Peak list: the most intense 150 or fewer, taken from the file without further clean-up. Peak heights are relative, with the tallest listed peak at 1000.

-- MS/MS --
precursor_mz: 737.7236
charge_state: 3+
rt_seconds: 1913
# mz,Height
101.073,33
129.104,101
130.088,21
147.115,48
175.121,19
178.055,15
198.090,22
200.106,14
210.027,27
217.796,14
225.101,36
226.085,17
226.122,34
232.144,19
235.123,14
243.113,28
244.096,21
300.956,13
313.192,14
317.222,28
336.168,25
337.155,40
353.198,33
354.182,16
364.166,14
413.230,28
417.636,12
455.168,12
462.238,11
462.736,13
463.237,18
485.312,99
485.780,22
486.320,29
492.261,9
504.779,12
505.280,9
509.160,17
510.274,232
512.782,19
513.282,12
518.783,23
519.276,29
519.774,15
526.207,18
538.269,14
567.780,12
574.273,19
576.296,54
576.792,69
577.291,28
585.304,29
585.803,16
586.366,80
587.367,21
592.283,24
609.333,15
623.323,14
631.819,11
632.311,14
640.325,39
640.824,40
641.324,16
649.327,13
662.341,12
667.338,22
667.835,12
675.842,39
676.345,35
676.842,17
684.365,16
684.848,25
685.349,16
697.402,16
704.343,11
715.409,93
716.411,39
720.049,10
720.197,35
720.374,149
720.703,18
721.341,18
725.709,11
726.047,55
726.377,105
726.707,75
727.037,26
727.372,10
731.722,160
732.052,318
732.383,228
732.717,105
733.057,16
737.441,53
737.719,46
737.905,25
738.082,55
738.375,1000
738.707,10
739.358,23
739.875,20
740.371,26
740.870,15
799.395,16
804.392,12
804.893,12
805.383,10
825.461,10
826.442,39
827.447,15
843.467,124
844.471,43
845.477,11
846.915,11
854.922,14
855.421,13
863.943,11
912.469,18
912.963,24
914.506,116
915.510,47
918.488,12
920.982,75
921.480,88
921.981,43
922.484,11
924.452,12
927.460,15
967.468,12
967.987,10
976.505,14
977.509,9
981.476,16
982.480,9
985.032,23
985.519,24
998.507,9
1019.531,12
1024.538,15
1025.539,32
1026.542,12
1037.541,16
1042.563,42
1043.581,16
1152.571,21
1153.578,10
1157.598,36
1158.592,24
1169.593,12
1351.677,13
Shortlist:
1. QNKPSKEELDQAQETPAGIK: 99%
Monoisotopic mass: 2210.1179 Da
Error: +14.0 ppm
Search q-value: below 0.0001
Species: Leuconostoc gelidum
Order taken from the database: Q1-N2, P4-L9, P16-A17, G18-I19
Annotation:
m/z 101.073: a1
m/z 129.104: y1-18
m/z 130.088: y1-17
m/z 147.115: y1
m/z 200.106: int. QA
m/z 225.101: b2-18
m/z 226.085: b2-17
m/z 226.122: b4-17(2+)
m/z 243.113: b2
m/z 244.096: int. DQ
m/z 313.192: int. KPS
m/z 317.222: y3
m/z 353.198: b3-18
m/z 354.182: b3-17
m/z 413.230: y8-18(2+)
m/z 462.238: b8-18(2+)
m/z 462.736: b8-17(2+)
m/z 485.312: y5
m/z 512.782: y10-18(2+)
m/z 513.282: y10-18(2+) M+1
m/z 518.783: b9-18(2+)
m/z 519.276: b9-17(2+)
m/z 519.774: b9-17(2+) M+1
m/z 538.269: b5-17
m/z 576.296: b10-18(2+)
m/z 576.792: b10-17(2+)
m/z 577.291: b10-17(2+) M+1
m/z 585.304: b10(2+)
m/z 585.803: b10(2+) M+1
m/z 586.366: y6
m/z 587.367: y6 M+1
m/z 640.325: b11-18(2+)
m/z 640.824: b11-17(2+)
m/z 641.324: b11-17(2+) M+1
m/z 649.327: b11(2+)
m/z 675.842: b12-18(2+)
m/z 676.345: b12-18(2+) M+1
m/z 676.842: b12-18(2+) M+2
m/z 684.365: int. PSKEEL
m/z 684.848: b12(2+)
m/z 685.349: b12(2+) M+1
m/z 697.402: y7-18
m/z 715.409: y7
m/z 716.411: y7 M+1
m/z 731.722: precursor-18(3+)
m/z 732.052: precursor-17(3+)
m/z 732.383: precursor-17(3+) M+1
m/z 732.717: precursor-17(3+) M+2
m/z 733.057: precursor-17(3+) M+3
m/z 737.719: precursor(3+)
m/z 739.875: b13-18(2+)
m/z 740.371: b13-17(2+)
m/z 740.870: b13-17(2+) M+1
m/z 804.392: b14-18(2+)
m/z 804.893: b14-18(2+) M+1
m/z 825.461: y8-18
m/z 826.442: y8-17
m/z 827.447: y8-17 M+1
m/z 843.467: y8
m/z 844.471: y8 M+1
m/z 845.477: y8 M+2
m/z 854.922: b15-18(2+)
m/z 855.421: b15-18(2+) M+1
m/z 863.943: b15(2+)
m/z 912.469: y17-17(2+)
m/z 912.963: y17-17(2+) M+1
m/z 914.506: y9
m/z 915.510: y9 M+1
m/z 920.982: y17(2+)
m/z 921.480: y17(2+) M+1
m/z 921.981: y17(2+) M+2
m/z 922.484: y17(2+) M+3
m/z 924.452: b8-17
m/z 967.468: b18-18(2+)
m/z 967.987: b18-17(2+)
m/z 976.505: y18-17(2+)
m/z 985.032: y18(2+)
m/z 1024.538: y10-18
m/z 1025.539: y10-17
m/z 1026.542: y10-17 M+1
m/z 1037.541: b9-17
m/z 1042.563: y10
m/z 1152.571: b10-17
m/z 1153.578: b10-17 M+1
m/z 1157.598: y11
m/z 1158.592: y11 M+1
m/z 1169.593: b10
m/z 1351.677: b12-17

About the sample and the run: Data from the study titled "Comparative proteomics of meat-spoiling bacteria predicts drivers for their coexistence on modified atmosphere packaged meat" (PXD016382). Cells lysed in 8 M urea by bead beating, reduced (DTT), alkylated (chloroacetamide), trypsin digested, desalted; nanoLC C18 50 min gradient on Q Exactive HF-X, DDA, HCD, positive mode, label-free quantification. Peptides were generated by digestion with trypsin. Instrument: Q Exactive HF-X; fragmentation: HCD.